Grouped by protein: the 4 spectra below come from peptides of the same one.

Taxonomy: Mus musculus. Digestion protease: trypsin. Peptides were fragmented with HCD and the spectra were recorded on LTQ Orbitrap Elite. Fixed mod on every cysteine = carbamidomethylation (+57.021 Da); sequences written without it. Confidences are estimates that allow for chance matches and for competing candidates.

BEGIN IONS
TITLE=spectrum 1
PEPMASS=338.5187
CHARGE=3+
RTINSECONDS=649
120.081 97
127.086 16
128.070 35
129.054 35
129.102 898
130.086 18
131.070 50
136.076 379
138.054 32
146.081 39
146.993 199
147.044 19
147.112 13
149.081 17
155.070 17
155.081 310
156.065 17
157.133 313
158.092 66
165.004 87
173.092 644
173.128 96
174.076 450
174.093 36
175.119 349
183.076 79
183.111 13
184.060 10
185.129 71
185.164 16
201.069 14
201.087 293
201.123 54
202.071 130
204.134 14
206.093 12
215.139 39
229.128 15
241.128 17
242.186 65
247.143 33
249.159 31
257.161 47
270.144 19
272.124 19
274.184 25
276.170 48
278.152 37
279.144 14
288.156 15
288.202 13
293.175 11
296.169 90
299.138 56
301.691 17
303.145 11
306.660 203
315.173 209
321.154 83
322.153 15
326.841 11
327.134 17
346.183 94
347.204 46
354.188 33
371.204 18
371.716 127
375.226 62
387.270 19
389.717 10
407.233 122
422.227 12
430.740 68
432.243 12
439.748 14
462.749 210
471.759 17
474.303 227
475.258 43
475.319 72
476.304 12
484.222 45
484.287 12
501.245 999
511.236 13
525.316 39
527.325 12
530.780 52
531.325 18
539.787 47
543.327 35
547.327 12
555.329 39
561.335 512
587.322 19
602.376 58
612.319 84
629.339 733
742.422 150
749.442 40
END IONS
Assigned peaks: y1 +R at 175.119; y3 +YY at 501.245; y4 +K at 629.339; y4^2 at 315.173; y5 +L at 742.422; y5^2 at 371.716; y6^2 +A at 407.233; y7^2 +E at 471.759; b2 +AE at 201.087; b3 +A at 272.124; y1-NH3 at 158.092; y2-NH3 at 321.154; y3-NH3 at 484.222; y4-NH3 at 612.319; y4-NH3^2 at 306.660; y7-H2O^2 at 462.749; b2-H2O at 183.076; a2 at 173.092; AL-CO internal at 157.133; AL internal at 185.129; LK internal at 242.186; YY-CO internal at 299.138; YY internal at 327.134; Imm-Y at 136.076; a2 M+1 at 174.093
Sequence: AEALKYYR
Estimated confidence: 0.99
Lower-ranked matches: nothing close

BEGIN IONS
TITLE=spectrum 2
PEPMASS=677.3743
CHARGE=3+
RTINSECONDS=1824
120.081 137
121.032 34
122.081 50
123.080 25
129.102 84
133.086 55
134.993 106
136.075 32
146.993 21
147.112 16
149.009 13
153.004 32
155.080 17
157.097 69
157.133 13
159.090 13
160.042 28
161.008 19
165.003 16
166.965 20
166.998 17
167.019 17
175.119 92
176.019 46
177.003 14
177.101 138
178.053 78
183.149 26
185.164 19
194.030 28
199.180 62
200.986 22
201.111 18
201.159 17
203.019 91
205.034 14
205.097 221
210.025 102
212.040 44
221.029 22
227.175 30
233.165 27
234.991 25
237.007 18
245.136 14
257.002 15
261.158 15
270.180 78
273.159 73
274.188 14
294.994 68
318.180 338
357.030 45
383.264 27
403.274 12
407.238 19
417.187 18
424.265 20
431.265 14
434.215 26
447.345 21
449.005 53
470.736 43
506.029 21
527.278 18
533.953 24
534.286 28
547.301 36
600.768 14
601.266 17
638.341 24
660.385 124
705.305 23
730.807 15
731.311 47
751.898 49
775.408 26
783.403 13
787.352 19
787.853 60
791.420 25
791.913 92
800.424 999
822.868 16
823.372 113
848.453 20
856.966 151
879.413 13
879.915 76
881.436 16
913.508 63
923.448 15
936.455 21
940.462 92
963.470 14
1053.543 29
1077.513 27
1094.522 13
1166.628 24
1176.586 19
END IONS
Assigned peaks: y1 +R at 175.119; y2 +V at 274.188; y3 +C at 434.215; y4 +L at 547.301; y5 +I at 660.385; y6 +D at 775.408; y8 +GM at 963.470; y9 +N at 1077.513; y10 +V at 1176.586; y13^2 +GLR at 751.898; y14^2 +P at 800.424; y15^2 +I at 856.966; y16^2 +I at 913.508; b2 +GF at 205.097; b3 +I at 318.180; b4 +I at 431.265; y3-NH3 at 417.187; y14-H2O^2 at 791.420; y14-NH3^2 at 791.913; y15-NH3^2 at 848.453; a2 at 177.101; PG internal at 155.080; II-CO internal at 199.180; II internal at 227.175; FI-CO internal at 233.165; FI internal at 261.158; PGLR internal at 424.265; Imm-F at 120.081
Sequence: GFIIPGLRVNGMDILCVR
Estimated confidence: 0.99
Lower-ranked matches: nothing close

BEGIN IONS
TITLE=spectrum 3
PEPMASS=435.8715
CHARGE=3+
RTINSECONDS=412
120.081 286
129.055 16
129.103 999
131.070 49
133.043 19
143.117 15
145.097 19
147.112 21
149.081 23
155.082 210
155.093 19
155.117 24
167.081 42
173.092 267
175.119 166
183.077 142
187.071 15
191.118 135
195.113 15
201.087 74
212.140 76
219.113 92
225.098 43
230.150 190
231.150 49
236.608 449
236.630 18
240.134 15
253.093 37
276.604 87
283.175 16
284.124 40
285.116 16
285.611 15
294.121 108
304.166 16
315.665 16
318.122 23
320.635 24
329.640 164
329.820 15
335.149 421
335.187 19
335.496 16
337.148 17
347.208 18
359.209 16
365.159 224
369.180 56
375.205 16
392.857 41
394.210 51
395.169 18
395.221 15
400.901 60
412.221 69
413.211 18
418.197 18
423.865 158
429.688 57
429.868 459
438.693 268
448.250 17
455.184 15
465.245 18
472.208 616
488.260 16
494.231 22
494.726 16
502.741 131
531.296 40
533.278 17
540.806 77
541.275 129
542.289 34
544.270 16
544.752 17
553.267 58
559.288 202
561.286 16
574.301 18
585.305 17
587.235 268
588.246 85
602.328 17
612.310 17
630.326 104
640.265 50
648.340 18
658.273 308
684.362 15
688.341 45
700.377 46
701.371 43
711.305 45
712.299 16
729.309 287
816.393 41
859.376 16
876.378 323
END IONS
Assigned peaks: y1 +R at 175.119; y2 +C at 335.149; y3 +H at 472.208; y3^2 at 236.608; y4 +D at 587.235; y4^2 at 294.121; y5 +A at 658.273; y5^2 at 329.640; y6 +A at 729.309; y6^2 at 365.159; y7 +F at 876.378; y7^2 at 438.693; y8^2 +K at 502.741; y8^3 at 335.496; y9^2 +T at 553.267; y9^3 at 369.180; y10^3 +A at 392.857; b2 +EA at 201.087; b6 at 648.340; y2-NH3 at 318.122; y3-NH3 at 455.184; y4-H2O^2 at 285.116; y4-NH3^2 at 285.611; y5-H2O at 640.265; y5-H2O^2 at 320.635; y6-H2O at 711.305; y7-H2O^2 at 429.688; y8-NH3^2 at 494.231; y9-NH3^2 at 544.752; b2-H2O at 183.077; b3-H2O at 284.124; b4-H2O at 412.221; b5-H2O at 559.288; b6-H2O at 630.326; b6-H2O^2 at 315.665; b8-H2O at 816.393; a2 at 173.092; p-H2O^3 at 429.868; AD internal at 187.071; FA-CO internal at 191.118; TK-H2O internal at 212.140; FA internal at 219.113; DH-CO internal at 225.098; TK internal at 230.150; DH internal at 253.093; KFA internal at 347.208; AADH internal at 395.169; Imm-F at 120.081; Imm-C(cam) at 133.043
Sequence: EATKFAADHCR
Estimated confidence: 0.99
Lower-ranked matches: nothing close

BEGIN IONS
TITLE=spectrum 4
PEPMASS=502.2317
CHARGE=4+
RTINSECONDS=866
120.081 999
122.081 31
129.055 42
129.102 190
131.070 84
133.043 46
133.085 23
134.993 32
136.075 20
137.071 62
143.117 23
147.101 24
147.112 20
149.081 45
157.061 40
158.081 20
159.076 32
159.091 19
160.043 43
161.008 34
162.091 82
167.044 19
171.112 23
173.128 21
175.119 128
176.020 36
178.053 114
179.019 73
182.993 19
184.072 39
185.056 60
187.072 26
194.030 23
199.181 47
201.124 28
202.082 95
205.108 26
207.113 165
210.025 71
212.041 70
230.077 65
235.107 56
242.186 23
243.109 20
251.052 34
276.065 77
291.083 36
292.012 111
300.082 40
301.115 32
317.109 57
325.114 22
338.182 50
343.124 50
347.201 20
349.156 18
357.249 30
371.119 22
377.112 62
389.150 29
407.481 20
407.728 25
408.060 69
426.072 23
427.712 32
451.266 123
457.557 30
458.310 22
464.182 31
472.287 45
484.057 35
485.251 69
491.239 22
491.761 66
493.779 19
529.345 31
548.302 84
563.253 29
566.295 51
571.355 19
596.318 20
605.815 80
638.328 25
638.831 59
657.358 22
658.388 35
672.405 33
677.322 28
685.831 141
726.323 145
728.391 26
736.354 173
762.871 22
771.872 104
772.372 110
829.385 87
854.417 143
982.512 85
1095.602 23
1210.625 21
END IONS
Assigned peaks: y1 +R at 175.119; y2 +Y at 338.182; y3 +L at 451.266; y4 +D at 566.295; y5 +C at 726.323; y6 +K at 854.417; y6^2 at 427.712; y7 +K at 982.512; y7^2 at 491.761; y8 +I at 1095.602; y8^2 at 548.302; y9 +D at 1210.625; y9^2 at 605.815; y10^2 +C at 685.831; y10^3 at 457.557; y11^2 +T at 736.354; y11^3 at 491.239; y12^2 +A at 771.872; y13^2 +D at 829.385; b2 +FS at 235.107; b4 +ND at 464.182; y10-NH3^2 at 677.322; y12-H2O^2 at 762.871; a2 at 207.113; DA-CO internal at 159.076; SN-H2O internal at 184.072; DA internal at 187.072; SN internal at 202.082; ND internal at 230.077; IK internal at 242.186; CD internal at 276.065; NDA internal at 301.115; SND internal at 317.109; TCD internal at 377.112; CDI internal at 389.150; Imm-F at 120.081; Imm-C(cam) at 133.043; Imm-Y at 136.075; y12^2 M+1 at 772.372
Sequence: FSNDATCDIKKCDLYR
Estimated confidence: 0.99
Lower-ranked matches: nothing close

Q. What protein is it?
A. Pyruvate dehydrogenase E1 component subunit alpha, testis-specific form, mitochondrial (Pdha2, P35487).

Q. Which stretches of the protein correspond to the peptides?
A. FSNDATCDIKKCDLYR (31-46), AEALKYYR (60-67), GFIIPGLRVNGMDILCVR (247-264), EATKFAADHCR (265-275).

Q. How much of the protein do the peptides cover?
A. A total of 53 of 391 residues (14%).